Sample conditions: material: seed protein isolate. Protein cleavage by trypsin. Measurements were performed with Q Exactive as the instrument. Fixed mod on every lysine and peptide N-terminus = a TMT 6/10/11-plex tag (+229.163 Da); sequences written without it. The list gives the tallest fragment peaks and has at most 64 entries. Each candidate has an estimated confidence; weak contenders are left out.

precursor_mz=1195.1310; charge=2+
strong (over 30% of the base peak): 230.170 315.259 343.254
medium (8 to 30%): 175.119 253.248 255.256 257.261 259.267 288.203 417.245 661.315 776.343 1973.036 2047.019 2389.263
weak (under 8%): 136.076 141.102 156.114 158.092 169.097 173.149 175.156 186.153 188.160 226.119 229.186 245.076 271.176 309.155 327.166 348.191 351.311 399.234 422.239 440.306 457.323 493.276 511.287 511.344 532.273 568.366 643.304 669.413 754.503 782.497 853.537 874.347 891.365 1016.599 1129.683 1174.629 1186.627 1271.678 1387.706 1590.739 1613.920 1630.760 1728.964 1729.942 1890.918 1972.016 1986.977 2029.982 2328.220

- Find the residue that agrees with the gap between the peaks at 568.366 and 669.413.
  A gap of 101.047 fits threonine (T), residue mass 101.048.

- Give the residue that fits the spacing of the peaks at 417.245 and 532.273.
  Spacing 115.028 -> aspartate (D), residue mass 115.027.

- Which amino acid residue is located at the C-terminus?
  Arginine (R).

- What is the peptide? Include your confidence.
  {"LPAGTIAYLVNRDDEDELR": "almost certain, 99%"}

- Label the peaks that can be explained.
  136.08: imm(Y), 141.10: PA-CO internal, 158.09: y1-NH3, 169.10: PA internal, 175.12: y1, 226.12: PAG internal, 230.17: whole tag, 245.08: DE internal, 271.18: y2-NH3, 288.20: y2, 315.26: a1, 327.17: PAGT internal, 343.25: b1, 348.19: IAY internal, 399.23: y3-H2O, 417.25: y3, 440.31: b2, 511.29: PAGTIA internal, 511.34: b3, 532.27: y4, 568.37: b4, 643.30: y5-H2O, 661.32: y5, 669.41: b5, 754.50: a6, 776.34: y6, 782.50: b6, 853.54: b7, 874.35: y7-NH3, 891.37: y7, 1016.60: b8, 1129.68: b9, 1186.63: parent-NH3++, 1590.74: y13-NH3, 1613.92: b13, 2029.98: y18-NH3, 2047.02: y18, 2389.26: parent

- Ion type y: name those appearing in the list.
  y1, y2, y3, y4, y5, y6, y7 and y18.

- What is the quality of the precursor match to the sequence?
  The error is -0.6 ppm relative to the theoretical m/z of 1195.1317.